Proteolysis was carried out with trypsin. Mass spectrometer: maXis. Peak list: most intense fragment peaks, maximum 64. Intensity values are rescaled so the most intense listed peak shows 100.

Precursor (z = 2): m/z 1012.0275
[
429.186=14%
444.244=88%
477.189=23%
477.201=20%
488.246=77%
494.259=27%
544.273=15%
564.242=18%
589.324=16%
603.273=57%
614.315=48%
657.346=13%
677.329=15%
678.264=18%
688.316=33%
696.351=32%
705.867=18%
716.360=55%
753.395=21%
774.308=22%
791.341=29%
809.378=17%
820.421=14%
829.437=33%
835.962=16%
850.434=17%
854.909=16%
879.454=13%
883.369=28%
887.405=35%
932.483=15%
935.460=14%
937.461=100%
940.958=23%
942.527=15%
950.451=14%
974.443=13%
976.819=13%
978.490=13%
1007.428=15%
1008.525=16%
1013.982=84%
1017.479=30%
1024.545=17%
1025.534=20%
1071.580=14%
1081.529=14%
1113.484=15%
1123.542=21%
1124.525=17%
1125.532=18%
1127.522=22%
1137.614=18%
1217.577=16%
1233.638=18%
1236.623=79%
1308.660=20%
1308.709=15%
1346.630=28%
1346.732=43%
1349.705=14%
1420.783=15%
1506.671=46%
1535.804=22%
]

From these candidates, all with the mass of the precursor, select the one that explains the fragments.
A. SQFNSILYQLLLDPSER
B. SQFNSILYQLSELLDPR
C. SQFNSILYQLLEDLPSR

Option A: SQFNSILYQLLLDPSER. Series b and y, matched ions: 13 for A, 8 for B and 9 for C.

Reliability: 99%
Peaks accounted for: 488.246 (y4), 603.273 (y5), 716.360 (y6), 829.437 (y7), 942.527 (y8), 1233.638 (y10), 1346.732 (y11), 477.201 (b4), 564.242 (b5), 677.329 (b6), 1081.529 (b9), 1420.783 (b12), 1535.804 (b13), 935.460 (b8-H2O)